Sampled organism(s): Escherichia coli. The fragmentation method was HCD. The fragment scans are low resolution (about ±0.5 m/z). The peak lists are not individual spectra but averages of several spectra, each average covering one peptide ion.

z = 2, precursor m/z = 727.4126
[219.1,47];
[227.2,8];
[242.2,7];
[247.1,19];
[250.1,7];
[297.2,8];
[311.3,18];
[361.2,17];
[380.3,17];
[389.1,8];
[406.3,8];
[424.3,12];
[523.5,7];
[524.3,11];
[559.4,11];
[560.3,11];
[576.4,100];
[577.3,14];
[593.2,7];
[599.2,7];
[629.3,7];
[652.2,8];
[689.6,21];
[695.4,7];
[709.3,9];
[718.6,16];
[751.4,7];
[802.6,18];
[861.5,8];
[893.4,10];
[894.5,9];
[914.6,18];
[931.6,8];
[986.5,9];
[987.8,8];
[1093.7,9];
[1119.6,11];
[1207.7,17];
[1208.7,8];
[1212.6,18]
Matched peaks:
| m/z | ion |
|---|---|
| 219.1 | a2 |
| 247.1 | b2 |
| 361.2 | b3 |
| 380.3 | y3 |
| 524.3 | b4 |
| 559.4 | y5-NH3 |
| 576.4 | y5 |
| 577.3 | y5 isotope |
| 652.2 | b5 |
| 689.6 | y6 |
| 718.6 | parent-H2O++ |
| 802.6 | y7 |
| 861.5 | b7-NH3 |
| 1093.7 | y9 |
| 1207.7 | y10 |
| 1208.7 | y10 isotope |
Candidate: M(ox)VNYQLIPVNL(+6)K
Confidence: firm
Theoretical neutral mass: 1452.8106 Da | Matched intensity: 60% | Cleavages seen: 7 of 11 | Order not fixed by the main ion series: M1-V2, P8-V9, N10-K12